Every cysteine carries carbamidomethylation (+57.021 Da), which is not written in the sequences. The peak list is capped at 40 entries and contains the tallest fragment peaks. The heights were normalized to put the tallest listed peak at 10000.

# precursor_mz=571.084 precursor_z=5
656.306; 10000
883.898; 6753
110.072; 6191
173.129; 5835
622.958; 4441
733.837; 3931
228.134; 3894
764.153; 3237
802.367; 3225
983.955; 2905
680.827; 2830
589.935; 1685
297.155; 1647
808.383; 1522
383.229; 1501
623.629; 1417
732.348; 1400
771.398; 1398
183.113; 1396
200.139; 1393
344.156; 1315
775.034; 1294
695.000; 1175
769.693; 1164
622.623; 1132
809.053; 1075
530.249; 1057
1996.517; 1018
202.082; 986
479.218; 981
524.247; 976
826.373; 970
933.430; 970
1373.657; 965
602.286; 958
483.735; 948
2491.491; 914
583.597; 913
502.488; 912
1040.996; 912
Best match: INSLTGANITVYHTFHDEVDEYRR at M+1, high
Share of listed intensity explained: 60%
Cleavages seen: 9 of 23
Protein: DNA-dependent metalloprotease SPRTN (SPRTN, Q9H040)
Species: Homo sapiens
Marked peaks: y15^3 at 656.306; y13^2 at 883.898; imm(H) at 110.072; y14^3 13C at 622.958; y11^2 at 733.837; b2 at 228.134; y12^2 at 802.367; y15^2 at 983.955; b3-H2O at 297.155; y20^3 at 808.383; b8 at 771.398; a2 at 200.139; internal TGAN at 344.156; y14^3 at 622.623; internal NS at 202.082; y14^2 at 933.430; y7^2 at 483.735

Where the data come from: Sample from Homo sapiens. The sample: strain: U2OS; material: cells; extract: SUMO-modified peptides enriched; method: Q Exactive HF, fractionated; fraction: fraction 4. The protein sample was treated with trypsin for digestion. Peptides were fragmented with HCD.